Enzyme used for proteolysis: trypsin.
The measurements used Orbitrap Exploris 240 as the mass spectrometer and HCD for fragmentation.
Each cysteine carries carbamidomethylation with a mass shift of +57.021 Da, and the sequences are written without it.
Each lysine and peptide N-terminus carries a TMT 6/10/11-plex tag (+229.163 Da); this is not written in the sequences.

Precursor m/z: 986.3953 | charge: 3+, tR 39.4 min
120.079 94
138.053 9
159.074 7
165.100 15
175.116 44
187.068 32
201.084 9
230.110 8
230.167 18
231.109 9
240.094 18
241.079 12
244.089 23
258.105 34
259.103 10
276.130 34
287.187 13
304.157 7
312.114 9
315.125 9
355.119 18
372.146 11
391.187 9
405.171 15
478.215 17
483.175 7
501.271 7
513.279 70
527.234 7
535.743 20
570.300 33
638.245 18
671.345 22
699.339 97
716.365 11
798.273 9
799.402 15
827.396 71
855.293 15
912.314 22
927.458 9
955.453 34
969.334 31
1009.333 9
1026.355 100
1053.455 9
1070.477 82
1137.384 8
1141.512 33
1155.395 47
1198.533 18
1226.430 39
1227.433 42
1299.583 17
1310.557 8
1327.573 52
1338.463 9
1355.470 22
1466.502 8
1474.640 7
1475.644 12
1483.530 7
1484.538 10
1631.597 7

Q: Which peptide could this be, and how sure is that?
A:
1) GPEGEQQDAGEFQEAEGGGGCCSSER (0.99)

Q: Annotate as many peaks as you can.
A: 120.079 = Imm-F | 159.074 = internal-EG-CO | 175.116 = y1 | 187.068 = internal-EG | 201.084 = internal-EA | 230.110 = internal-EQ-CO | 230.167 = intact tag | 240.094 = internal-EQ-H2O | 244.089 = internal-QD | 258.105 = internal-EQ | 276.130 = internal-FQ | 287.187 = b1 | 304.157 = y2 | 315.125 = internal-GEQ | 372.146 = internal-QQD | 391.187 = y3 | 405.171 = internal-EFQ | 478.215 = y4 | 513.279 = b3 | 570.300 = b4 | 638.245 = y5 | 671.345 = a5 | 699.339 = b5 | 798.273 = y6 | 799.402 = a6 | 827.396 = b6 | 855.293 = y7 | 912.314 = y8 | 927.458 = a7 | 955.453 = b7 | 969.334 = y9 | 1009.333 = y10-NH3 | 1026.355 = y10 | 1053.455 = b8-NH3 | 1070.477 = b8 | 1137.384 = y11-H2O | 1141.512 = b9 | 1155.395 = y11 | 1198.533 = b10 | 1226.430 = y12 | 1227.433 = y12 iso1 | 1299.583 = a11 | 1310.557 = b11-NH3 | 1327.573 = b11 | 1355.470 = y13 | 1466.502 = y14-NH3 | 1474.640 = b12 | 1475.644 = b12 iso1 | 1483.530 = y14 | 1484.538 = y14 iso1

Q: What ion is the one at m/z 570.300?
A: The signal at m/z 570.300 corresponds to b4, namely the first 4 residues (GPEG), charge 1+.